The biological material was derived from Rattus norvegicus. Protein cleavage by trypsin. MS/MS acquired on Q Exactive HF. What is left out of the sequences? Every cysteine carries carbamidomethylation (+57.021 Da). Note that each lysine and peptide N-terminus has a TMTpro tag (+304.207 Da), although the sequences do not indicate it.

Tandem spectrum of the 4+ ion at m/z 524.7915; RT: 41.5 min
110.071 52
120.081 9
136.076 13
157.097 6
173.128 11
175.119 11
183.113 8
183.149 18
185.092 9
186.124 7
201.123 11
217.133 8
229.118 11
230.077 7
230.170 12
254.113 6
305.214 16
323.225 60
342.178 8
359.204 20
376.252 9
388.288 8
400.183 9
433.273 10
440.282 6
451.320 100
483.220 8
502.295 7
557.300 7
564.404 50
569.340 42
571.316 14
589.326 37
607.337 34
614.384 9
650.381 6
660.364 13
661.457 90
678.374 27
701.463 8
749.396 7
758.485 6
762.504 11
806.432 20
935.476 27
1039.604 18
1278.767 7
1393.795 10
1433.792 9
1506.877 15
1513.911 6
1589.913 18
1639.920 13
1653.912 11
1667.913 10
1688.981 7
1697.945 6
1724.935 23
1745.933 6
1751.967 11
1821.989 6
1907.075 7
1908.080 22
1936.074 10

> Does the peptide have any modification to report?
Nope.

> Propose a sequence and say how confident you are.
AGSSAQEPSSQTPLK [99%]

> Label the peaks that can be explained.
- 451.320: y1
- 661.457: y3
- 564.404: y2
- 589.326: b4-H2O
- 607.337: b4
- 678.374: b5
- 935.476: b7
- 806.432: b6
- 305.214: tag ion
- 660.364: b5-H2O
- 762.504: y4
- 433.273: b2
- 376.252: b1
- 400.183: int PSSQ
- 502.295: b3-H2O
- 650.381: a5

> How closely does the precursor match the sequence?
The error is -1.8 ppm relative to the theoretical m/z of 524.7924.

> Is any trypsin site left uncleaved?
The peptide contains none.

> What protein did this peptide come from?
C-Jun-amino-terminal kinase-interacting protein 4 (Spag9, A0A0G2K6E8), residues 1270 to 1284.

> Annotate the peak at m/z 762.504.
That's y4 at m/z 762.504, in other words the last 4 residues (TPLK), charge 1+.